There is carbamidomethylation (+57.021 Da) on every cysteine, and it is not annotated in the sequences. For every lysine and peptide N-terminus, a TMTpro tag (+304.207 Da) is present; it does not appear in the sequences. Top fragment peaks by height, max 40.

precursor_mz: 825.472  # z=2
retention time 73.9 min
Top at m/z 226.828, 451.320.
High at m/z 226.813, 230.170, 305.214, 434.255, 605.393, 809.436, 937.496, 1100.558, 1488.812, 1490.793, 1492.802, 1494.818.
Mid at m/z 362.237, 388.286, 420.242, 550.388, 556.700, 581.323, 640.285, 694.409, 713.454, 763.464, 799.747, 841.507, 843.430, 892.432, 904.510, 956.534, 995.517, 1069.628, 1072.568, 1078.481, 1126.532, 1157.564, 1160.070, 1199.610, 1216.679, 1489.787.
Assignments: 451.320 -> y1 +K; 550.388 -> y2 +V; 713.454 -> y3 +Y; 841.507 -> y4 +Q; 956.534 -> y5 +D; 1069.628 -> y6 +L; 1216.679 -> y7 +F; 434.255 -> b1 +E; 581.323 -> b2 +F; 694.409 -> b3 +L; 809.436 -> b4 +D; 937.496 -> b5 +Q; 1100.558 -> b6 +Y; 1199.610 -> b7 +V; 1072.568 -> a6; 305.214 -> whole tag
Best hit: EFLDQYVK - 99%
Mods: only the fixed ones; Elemental formula: C65[13C]14H122N12[15N]4O21; Theoretical neutral mass: 1648.9322 Da; Intensity explained: 44%; Cleavages seen: 7 of 7; From protein: ABC-type daunorubicin resistance ATP-binding protein (drrA, Q6MHF8); Protein positions: 198-205; Organism: Bdellovibrio bacteriovorus; Residues whose order the peaks leave open: none

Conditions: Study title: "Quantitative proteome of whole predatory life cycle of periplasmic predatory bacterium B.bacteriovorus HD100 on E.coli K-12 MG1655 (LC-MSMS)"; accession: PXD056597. Taxon: Bdellovibrio bacteriovorus HD100. Experimental condition: strain: HD100 and K-12 MG1655; material: cell pellet; genotype: wild type; medium: Ca/HEPES buffer. Protease for the digest: trypsin. Spectra were acquired on Orbitrap Fusion Lumos.